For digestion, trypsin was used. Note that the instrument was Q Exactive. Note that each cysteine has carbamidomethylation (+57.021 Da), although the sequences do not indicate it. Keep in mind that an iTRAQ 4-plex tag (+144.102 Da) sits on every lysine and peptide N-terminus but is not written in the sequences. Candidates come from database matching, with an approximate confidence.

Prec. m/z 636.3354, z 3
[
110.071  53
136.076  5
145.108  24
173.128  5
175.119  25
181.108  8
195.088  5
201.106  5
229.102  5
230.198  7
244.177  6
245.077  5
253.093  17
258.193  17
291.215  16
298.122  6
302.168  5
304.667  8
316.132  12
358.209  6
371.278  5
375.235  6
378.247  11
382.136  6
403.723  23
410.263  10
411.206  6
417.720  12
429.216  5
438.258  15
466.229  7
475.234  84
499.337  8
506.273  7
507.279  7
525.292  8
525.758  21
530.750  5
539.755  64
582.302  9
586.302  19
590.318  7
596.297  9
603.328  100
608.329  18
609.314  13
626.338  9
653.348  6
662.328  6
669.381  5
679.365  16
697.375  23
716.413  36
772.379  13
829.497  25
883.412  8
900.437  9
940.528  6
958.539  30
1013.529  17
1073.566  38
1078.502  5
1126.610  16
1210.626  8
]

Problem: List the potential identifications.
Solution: VGHSTAHDEIIPMSIR, confident, 99%

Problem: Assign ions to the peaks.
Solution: 175.119 is y1 +R, 375.235 is y3 +SI, 506.273 is y4 +M, 603.328 is y5 +P, 302.168 is y5 2+, 716.413 is y6 +I, 829.497 is y7 +I, 958.539 is y8 +E, 1073.566 is y9 +D, 1210.626 is y10 +H, 244.177 is b1 +V, 438.258 is b3 +GH, 525.292 is b4 +S, 626.338 is b5 +T, 697.375 is b6 +A, 417.720 is b7 2+ +H, 475.234 is b8 2+ +D, 1078.502 is b9 +E, 539.755 is b9 2+, 596.297 is b10 2+ +I, 358.209 is y3-NH3, 586.302 is y5-NH3, 940.528 is y8-H2O, 507.279 is b4-H2O, 608.329 is b5-H2O, 304.667 is b5-H2O 2+, 679.365 is b6-H2O, 466.229 is b8-H2O 2+, 530.750 is b9-H2O 2+, 410.263 is a3, 669.381 is a6, 195.088 is int(GH), 201.106 is int(PM-CO), 229.102 is int(PM), 245.077 is int(DE), 253.093 is int(HD), 298.122 is int(PMS-H2O), 316.132 is int(PMS), 382.136 is int(HDE), 429.216 is int(IPMS), 110.071 is H immonium, 145.108 is cleaved tag

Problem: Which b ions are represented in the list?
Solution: b1, b3, b4, b5, b6, b7, b8, b9 and b10.